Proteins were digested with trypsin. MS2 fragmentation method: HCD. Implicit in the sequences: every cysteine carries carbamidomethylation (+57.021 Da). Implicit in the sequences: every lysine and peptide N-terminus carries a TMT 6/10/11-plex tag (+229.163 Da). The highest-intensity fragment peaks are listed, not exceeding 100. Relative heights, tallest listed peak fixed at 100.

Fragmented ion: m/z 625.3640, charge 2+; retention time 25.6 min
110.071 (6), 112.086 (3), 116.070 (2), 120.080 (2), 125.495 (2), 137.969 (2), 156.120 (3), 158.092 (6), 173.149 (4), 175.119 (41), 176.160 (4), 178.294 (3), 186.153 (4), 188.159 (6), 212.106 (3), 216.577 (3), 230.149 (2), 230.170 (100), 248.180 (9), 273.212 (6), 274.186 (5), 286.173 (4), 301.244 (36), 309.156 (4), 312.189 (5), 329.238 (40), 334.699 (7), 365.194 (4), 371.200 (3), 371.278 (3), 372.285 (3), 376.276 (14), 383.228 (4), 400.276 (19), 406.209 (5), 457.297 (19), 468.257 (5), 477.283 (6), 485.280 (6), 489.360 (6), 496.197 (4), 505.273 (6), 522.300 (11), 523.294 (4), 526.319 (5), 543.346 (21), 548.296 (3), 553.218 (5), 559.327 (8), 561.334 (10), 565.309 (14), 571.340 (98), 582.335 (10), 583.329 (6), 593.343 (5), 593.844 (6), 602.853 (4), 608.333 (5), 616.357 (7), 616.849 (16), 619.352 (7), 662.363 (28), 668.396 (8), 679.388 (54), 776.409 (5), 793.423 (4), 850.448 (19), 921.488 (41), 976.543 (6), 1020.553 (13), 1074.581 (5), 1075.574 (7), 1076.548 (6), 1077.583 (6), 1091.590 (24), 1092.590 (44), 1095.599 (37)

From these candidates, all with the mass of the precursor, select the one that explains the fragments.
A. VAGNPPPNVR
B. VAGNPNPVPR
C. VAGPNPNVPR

VAGNPPPNVR, labeled A. Series b and y, matched ions: 14 for A, 11 for B and 10 for C.

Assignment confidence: 99%
Annotation: intact tag = 230.170; b(4)+ = 571.340; y(6)+ = 679.388; y(9)+ = 921.488; y(1)+ = 175.119; b(1)+ = 329.238; a(1)+ = 301.244; y(6)-NH3+ = 662.363; a(4)+ = 543.346; b(3)+ = 457.297; b(2)+ = 400.276; y(8)+ = 850.448; parent-NH3++ = 616.849; y(5)-NH3+ = 565.309; y(5)+ = 582.335; b(5)+ = 668.396; parent-H2O++ = 616.357; b(8)+ = 976.543; y(1)-NH3+ = 158.092; y(4)+ = 485.280; internal PPPNV = 505.273; internal NPPP = 406.209; y(2)+ = 274.186; y(4)-NH3+ = 468.257; y(7)-NH3+ = 776.409; y(7)+ = 793.423; internal NPP = 309.156; immonium R-NH3 = 112.086; a(2)+ = 372.285; y(3)-NH3+ = 371.200